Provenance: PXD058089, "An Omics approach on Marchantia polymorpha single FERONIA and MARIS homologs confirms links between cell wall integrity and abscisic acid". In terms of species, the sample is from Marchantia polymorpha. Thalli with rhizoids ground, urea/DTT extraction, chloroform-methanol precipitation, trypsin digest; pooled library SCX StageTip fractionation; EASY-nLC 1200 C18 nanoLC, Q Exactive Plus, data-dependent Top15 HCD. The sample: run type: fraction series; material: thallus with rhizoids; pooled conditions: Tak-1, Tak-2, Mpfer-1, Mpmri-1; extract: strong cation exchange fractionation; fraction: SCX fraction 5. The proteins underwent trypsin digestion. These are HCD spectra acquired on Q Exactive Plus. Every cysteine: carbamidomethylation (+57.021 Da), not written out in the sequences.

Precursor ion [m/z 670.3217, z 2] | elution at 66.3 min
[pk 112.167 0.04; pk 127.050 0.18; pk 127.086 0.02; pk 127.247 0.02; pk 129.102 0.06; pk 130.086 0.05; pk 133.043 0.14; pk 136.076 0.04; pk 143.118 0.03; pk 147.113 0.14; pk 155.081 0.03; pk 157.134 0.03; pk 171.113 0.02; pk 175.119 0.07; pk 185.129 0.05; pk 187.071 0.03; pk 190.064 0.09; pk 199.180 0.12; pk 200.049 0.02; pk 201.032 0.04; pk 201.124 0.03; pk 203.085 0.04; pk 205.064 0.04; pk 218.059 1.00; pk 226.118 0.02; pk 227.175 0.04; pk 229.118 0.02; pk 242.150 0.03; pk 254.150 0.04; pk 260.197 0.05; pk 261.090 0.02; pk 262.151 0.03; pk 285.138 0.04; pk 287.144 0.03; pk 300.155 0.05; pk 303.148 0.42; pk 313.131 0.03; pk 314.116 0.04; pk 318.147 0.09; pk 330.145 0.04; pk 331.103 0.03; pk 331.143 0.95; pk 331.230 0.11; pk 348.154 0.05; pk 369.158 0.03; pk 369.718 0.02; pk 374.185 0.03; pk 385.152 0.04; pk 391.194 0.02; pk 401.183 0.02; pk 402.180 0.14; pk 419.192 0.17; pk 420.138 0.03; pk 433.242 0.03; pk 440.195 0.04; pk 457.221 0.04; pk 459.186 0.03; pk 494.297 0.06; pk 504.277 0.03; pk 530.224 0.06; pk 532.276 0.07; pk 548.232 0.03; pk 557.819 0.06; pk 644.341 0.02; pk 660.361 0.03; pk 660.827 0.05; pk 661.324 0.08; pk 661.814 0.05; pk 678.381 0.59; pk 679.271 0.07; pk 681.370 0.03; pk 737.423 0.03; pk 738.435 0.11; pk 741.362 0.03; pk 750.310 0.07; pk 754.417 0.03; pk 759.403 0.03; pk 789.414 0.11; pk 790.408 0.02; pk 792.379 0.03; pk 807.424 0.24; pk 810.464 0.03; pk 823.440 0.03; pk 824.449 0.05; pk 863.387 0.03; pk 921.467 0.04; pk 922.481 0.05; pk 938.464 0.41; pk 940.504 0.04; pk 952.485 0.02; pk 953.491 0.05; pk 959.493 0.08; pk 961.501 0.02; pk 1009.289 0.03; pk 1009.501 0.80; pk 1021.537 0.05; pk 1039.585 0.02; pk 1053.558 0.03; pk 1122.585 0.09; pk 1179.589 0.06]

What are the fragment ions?
129.102 is y1-H2O, 130.086 is y1-NH3, 133.043 is a1, 136.076 is Y immonium, 143.118 is internal-GI-CO, 147.113 is y1, 157.134 is internal-IA-CO, 171.113 is internal-GI, 185.129 is internal-IA, 190.064 is a2, 200.049 is b2-H2O, 203.085 is internal-AM, 218.059 is b2, 242.150 is internal-GIA, 260.197 is y2, 261.090 is internal-ME, 303.148 is a3, 313.131 is b3-H2O, 330.145 is internal-PSY-H2O, 331.143 is b3, 331.230 is y3, 348.154 is internal-PSY, 374.185 is a4, 402.180 is b4, 419.192 is internal-PSYA, 494.297 is y4, 532.276 is internal-PSYAI, 661.814 is prec-NH3(2+), 678.381 is y6, 789.414 is y7-H2O, 807.424 is y7, 938.464 is y8, 1009.501 is y9, 1122.585 is y10

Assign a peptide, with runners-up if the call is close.
CGIAMEPSYAIK, probability 99%

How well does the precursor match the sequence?
The calculated value is m/z 670.3229, and the resulting error is -1.8 ppm.

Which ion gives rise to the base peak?
m/z 218.059: b2, the first 2 residues (CG), charge 1+.

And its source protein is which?
Granulins domain-containing protein (AXG93_1409s1010, A0A176WIZ1), residues 336 to 347.